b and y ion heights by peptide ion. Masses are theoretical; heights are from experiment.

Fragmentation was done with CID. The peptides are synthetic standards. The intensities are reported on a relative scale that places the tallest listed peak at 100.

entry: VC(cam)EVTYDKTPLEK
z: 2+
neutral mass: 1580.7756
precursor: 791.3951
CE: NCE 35
mz  Abundance [%]  ion
260.11  16  b2
276.16  7  y2
358.22  2  y6++
389.15  56  b3
415.73  3  y7++
486.29  64  y4
488.22  20  b4
497.27  5  y8++
498.23  9  b8++
547.79  5  y9++
587.34  36  y5
589.27  7  b5
597.32  14  y10++
653.82  16  b11++
661.85  26  y11++
715.43  60  y6
718.34  6  b12++
741.86  57  y12++
752.33  11  b6
830.46  45  y7
867.36  20  b7
993.53  58  y8
995.45  10  b8
1094.57  100  y9
1096.50  63  b9
1193.55  40  b10
1306.63  16  b11
1322.68  35  y11
1435.68  19  b12
1482.71  1  y12

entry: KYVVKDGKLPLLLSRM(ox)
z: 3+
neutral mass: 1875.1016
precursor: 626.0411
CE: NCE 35
mz  Abundance [%]  ion
261.64  1  y4++
292.17  6  b2
322.15  3  y2
391.23  16  b3
409.19  23  y3
423.25  84  y7++
459.77  15  b8++
479.79  26  y8++
490.30  13  b4
516.32  77  b9++
522.27  53  y4
543.84  14  y9++
564.84  6  b10++
572.35  51  y10++
618.40  29  b5
629.86  1  y11++
635.35  47  y5
677.93  40  b12++
693.91  28  y12++
733.42  16  b6
734.47  31  b13++
743.44  24  y13++
748.44  20  y6
777.98  5  b14++
790.45  10  b7
792.98  60  y14++
845.49  91  y7
856.04  32  b15++
874.51  100  y15++
918.54  25  b8
958.58  18  y8
1031.62  35  b9
1086.67  8  y9
1143.69  3  y10
1258.72  2  y11

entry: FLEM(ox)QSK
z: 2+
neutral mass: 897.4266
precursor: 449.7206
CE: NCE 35
mz  Abundance [%]  ion
234.14  7  y2
261.16  24  b2
362.20  2  y3
376.19  5  y6++
390.20  3  b3
509.24  12  y4
537.24  1  b4
638.28  100  y5
665.30  2  b5
751.37  9  y6
752.33  5  b6

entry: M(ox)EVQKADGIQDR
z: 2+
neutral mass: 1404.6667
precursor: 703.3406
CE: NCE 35
mz  Abundance [%]  ion
277.09  6  b2
376.15  22  b3
418.20  9  y3
504.21  9  b4
565.30  31  y10++
588.31  100  y5
629.82  3  y11++
632.31  6  b5
774.37  59  y7
818.37  44  b7
902.47  34  y8
988.48  6  b9
1030.53  25  y9
1129.60  6  y10
1231.56  12  b11

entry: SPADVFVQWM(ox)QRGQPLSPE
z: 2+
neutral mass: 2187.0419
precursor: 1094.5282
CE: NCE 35
mz  Abundance [%]  ion
332.15  5  y3
371.16  2  b4
470.22  3  b5
542.28  45  y5
617.29  4  b6
670.34  2  y6
716.36  6  b7
727.36  2  y7
731.35  2  b12++
823.89  38  b14++
844.42  6  b8
872.42  3  b15++
883.46  7  y8
928.96  51  b16++
972.48  100  b17++
1011.52  5  y9
1021.00  4  b18++
1030.50  7  b9
1158.56  8  y10
1177.53  7  b10
1305.59  3  b11
1344.64  11  y11
1461.69  9  b12
1472.70  12  y12
1518.72  4  b13
1571.76  5  y13
1646.77  77  b14
1718.83  3  y14
1856.91  8  b16
1943.94  5  b17

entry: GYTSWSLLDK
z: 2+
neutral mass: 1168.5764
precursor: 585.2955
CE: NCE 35
mz  Abundance [%]  ion
221.09  20  b2
262.14  27  y2
322.14  31  b3
375.22  24  y3
409.17  9  b4
475.25  29  y8++
488.31  20  y4
556.78  4  y9++
575.34  84  y5
595.25  13  b5
682.28  13  b6
761.42  51  y6
795.37  13  b7
848.45  76  y7
908.45  31  b8
949.50  100  y8
1023.48  13  b9

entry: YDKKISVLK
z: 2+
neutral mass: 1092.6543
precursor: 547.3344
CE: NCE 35
mz  Abundance [%]  ion
260.20  8  y2
279.10  5  b2
344.24  2  y6++
359.27  3  y3
407.19  5  b3
408.29  100  y7++
417.74  1  b7++
446.30  17  y4
465.80  13  y8++
474.28  4  b8++
535.29  8  b4
559.38  24  y5
648.37  9  b5
687.48  40  y6
735.40  2  b6
815.57  15  y7
834.47  10  b7
930.60  5  y8
947.56  24  b8

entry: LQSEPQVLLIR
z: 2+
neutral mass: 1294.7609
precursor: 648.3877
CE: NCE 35
mz  Abundance [%]  ion
242.15  26  b2
288.20  9  y2
307.22  1  y5++
329.18  7  b3
371.25  5  y6++
401.29  19  y3
419.78  6  y7++
458.22  22  b4
484.30  6  y8++
514.37  26  y4
527.82  7  y9++
555.28  15  b5
591.85  34  y10++
613.44  21  y5
683.34  13  b6
741.50  12  y6
782.40  16  b7
838.55  100  y7
895.49  13  b8
967.59  19  y8
1008.57  6  b9
1054.63  96  y9
1121.66  9  b10

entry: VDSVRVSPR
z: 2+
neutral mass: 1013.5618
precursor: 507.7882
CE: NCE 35
mz  Abundance [%]  ion
215.10  1  b2
357.22  1  y6++
359.20  2  y3
401.20  100  b4
458.27  6  y4
557.30  2  b5
743.40  3  b7

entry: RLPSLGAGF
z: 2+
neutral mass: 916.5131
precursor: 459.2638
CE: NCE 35
mz  Abundance [%]  ion
166.09  41  y1
223.11  68  y2
270.19  17  b2
294.14  13  y3
312.70  2  b6++
348.21  7  b7++
351.17  21  y4
367.25  4  b3
376.72  36  b8++
454.28  8  b4
464.25  2  y5
551.28  3  y6
567.36  30  b5
624.38  16  b6
648.34  19  y7
695.42  100  b7
752.44  68  b8

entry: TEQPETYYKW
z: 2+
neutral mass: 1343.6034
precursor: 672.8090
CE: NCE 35
mz  Abundance [%]  ion
205.10  3  y1
231.10  11  b2
333.19  19  y2
359.16  15  b3
493.73  1  y7++
496.26  16  y3
557.76  28  y8++
585.25  5  b5
622.29  1  y9++
659.32  9  y4
686.30  4  b6
760.37  8  y5
849.36  8  b7
889.41  2  y6
986.46  100  y7
1012.43  22  b8
1114.52  20  y8
1140.52  13  b9

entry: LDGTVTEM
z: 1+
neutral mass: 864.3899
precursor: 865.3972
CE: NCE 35
mz  Abundance [%]  ion
279.10  2  y2
286.14  3  b3
380.15  10  y3
387.19  7  b4
479.22  14  y4
486.26  48  b5
580.26  3  y5
587.30  21  b6
637.29  9  y6
716.35  100  b7
752.31  5  y7